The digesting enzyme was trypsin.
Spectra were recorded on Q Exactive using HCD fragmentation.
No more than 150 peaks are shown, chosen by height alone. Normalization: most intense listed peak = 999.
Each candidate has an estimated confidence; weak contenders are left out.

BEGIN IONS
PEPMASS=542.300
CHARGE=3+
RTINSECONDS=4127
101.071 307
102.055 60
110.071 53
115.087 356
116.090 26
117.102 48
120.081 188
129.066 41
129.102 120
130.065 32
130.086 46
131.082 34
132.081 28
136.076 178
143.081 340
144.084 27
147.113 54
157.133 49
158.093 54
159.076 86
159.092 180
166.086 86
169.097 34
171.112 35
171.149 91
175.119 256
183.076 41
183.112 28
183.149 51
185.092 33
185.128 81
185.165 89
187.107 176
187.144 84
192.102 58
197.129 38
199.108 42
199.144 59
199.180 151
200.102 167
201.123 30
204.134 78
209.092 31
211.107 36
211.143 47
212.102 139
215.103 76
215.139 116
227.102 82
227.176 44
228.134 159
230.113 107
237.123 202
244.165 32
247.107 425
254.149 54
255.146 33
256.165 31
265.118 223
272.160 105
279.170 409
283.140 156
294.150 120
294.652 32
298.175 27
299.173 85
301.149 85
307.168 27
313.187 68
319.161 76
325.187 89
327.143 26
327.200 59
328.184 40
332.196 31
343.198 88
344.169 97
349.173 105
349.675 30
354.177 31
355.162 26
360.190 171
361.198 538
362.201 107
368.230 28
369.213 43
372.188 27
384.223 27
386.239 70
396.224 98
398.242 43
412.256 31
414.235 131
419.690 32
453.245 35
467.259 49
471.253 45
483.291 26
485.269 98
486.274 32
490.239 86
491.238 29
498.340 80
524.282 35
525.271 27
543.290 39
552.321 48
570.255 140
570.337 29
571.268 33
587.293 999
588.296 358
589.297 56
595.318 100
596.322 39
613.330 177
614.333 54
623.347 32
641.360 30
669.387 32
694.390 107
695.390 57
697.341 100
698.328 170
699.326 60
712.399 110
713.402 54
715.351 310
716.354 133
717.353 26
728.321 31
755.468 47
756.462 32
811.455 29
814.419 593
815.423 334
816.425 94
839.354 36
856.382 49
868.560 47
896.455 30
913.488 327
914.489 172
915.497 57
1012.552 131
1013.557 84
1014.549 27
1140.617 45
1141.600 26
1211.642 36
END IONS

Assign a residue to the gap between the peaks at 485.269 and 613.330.
The spacing of 128.061 matches glutamine (Q), whose residue mass is 128.059.

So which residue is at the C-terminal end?
Arginine, symbol R.

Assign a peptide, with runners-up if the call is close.
AASALAQVVVQPEWR [high, 99%]

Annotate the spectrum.
175.119 [y1 +R], 361.198 [y2 +W], 490.239 [y3 +E], 587.293 [y4 +P], 294.150 [y4(2+)], 715.351 [y5 +Q], 814.419 [y6 +V], 913.488 [y7 +V], 1012.552 [y8 +V], 1140.617 [y9 +Q], 1211.642 [y10 +A], 143.081 [b2 +AA], 230.113 [b3 +S], 301.149 [b4 +A], 414.235 [b5 +L], 485.269 [b6 +A], 613.330 [b7 +Q], 712.399 [b8 +V], 158.093 [y1-NH3], 344.169 [y2-NH3], 697.341 [y5-H2O], 698.328 [y5-NH3], 349.173 [y5-H2O(2+)], 896.455 [y7-NH3], 212.102 [b3-H2O], 283.140 [b4-H2O], 396.224 [b5-H2O], 467.259 [b6-H2O], 595.318 [b7-H2O], 694.390 [b8-H2O], 115.087 [a2], 386.239 [a5], 131.082 [int(AS-CO)], 157.133 [int(AL-CO)], 159.076 [int(AS)], 171.149 [int(VV-CO)], 185.128 [int(AL)], 199.108 [int(PE-CO)], 199.144 [int(VV)], 200.102 [int(AQ)], 209.092 [int(PE-H2O)], 227.102 [int(PE)], 228.134 [int(QV)], 254.149 [int(SAL-H2O)], 256.165 [int(ALA)], 272.160 [int(SAL)], 299.173 [int(AQV)], 313.187 [int(LAQ)], 325.187 [int(VQP)], 327.200 [int(QVV)], 343.198 [int(ASAL)], 355.162 [int(QPE)], 384.223 [int(ALAQ)], 398.242 [int(AQVV)], 412.256 [int(LAQV)], 101.071 [imm. Q], 102.055 [imm. E], 159.092 [imm. W], 116.090 [a2 isotope], 144.084 [b2 isotope], 294.652 [y4(2+) isotope], 349.675 [y5-H2O(2+) isotope], 362.201 [y2 isotope], 486.274 [b6 isotope], 491.238 [y3 isotope], 588.296 [y4 isotope], 589.297 [y4 2nd isotope], 596.322 [b7-H2O isotope], 614.333 [b7 isotope], 695.390 [b8-H2O isotope], 699.326 [y5-NH3 isotope], 713.402 [b8 isotope], 716.354 [y5 isotope], 717.353 [y5 2nd isotope], 815.423 [y6 isotope], 816.425 [y6 2nd isotope], 914.489 [y7 isotope], 915.497 [y7 2nd isotope], 1013.557 [y8 isotope]